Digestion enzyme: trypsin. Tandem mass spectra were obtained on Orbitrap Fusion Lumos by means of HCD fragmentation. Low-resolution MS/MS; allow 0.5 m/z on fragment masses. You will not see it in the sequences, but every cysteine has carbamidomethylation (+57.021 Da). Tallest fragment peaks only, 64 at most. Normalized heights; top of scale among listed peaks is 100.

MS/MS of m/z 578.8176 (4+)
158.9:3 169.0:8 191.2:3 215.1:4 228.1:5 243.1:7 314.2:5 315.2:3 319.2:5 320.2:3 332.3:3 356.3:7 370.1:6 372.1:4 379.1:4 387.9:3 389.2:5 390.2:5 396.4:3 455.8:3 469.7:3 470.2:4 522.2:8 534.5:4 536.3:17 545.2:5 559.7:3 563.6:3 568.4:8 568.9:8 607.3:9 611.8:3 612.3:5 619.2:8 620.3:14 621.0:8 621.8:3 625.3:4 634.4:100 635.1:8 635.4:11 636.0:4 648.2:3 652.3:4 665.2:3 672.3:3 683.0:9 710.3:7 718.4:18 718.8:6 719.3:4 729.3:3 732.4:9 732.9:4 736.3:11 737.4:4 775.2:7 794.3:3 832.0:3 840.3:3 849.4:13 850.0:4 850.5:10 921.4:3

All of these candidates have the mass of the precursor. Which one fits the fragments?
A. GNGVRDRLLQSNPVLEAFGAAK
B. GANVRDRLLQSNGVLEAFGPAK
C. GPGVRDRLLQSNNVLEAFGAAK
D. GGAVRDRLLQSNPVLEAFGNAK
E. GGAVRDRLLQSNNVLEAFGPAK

D fits best. b and y ion matches: 4 for A, 6 for B, 3 for C, 14 for D and 7 for E.

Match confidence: 99%
Peak annotations:
ion	m/z
y3	332.3
y4	389.2
y5	536.3
y6	607.3
y7	736.3
y8	849.4
b12++	634.4
b13++	683.0
b14++	732.4
y7-H2O	718.4
y7 isotope	737.4